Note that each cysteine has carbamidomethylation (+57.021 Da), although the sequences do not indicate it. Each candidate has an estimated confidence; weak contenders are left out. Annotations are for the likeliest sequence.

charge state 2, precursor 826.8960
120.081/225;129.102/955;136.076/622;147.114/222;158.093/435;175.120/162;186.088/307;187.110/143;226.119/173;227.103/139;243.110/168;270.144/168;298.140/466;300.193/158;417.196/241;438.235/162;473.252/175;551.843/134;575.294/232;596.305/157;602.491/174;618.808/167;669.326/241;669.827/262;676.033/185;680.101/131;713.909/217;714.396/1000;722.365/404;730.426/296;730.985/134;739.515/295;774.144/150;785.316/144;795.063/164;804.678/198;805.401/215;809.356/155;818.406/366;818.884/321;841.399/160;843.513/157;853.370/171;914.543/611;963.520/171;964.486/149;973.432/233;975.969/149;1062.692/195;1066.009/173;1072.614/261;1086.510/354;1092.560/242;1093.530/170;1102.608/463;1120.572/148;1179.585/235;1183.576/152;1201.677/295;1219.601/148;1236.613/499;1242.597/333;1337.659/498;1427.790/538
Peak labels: 147.114 [y1], 438.235 [y4], 575.294 [y5], 722.365 [y6], 963.520 [y8], 1092.560 [y9], 1179.585 [y10], 1236.613 [y11], 618.808 [y11^2], 1337.659 [y12], 669.326 [y12^2], 417.196 [b4], 129.102 [y1-18], 818.406 [y7-17], 473.252 [y8-18^2], 1219.601 [y11-17], 298.140 [b3-18], 120.081 [Imm-F], 669.827 [y12^2 isotope]
Interpretation: DSLTGSEQIFHSGFK
Assignment confidence: near certain, 99%
Formula: C73H109N19O25
Theoretical neutral mass: 1651.7842 Da
Precursor mass error: -4.1 ppm
Share of listed intensity explained: 34%
Bond coverage: 9 of 14
Neutral mass: 1651.777 Da
Order not fixed by the main ion series: D1-L3, Q8-I9, S12-F14

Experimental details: Enzyme used for proteolysis: trypsin. Acquisition details: instrument LTQ Orbitrap Elite, fragmentation HCD.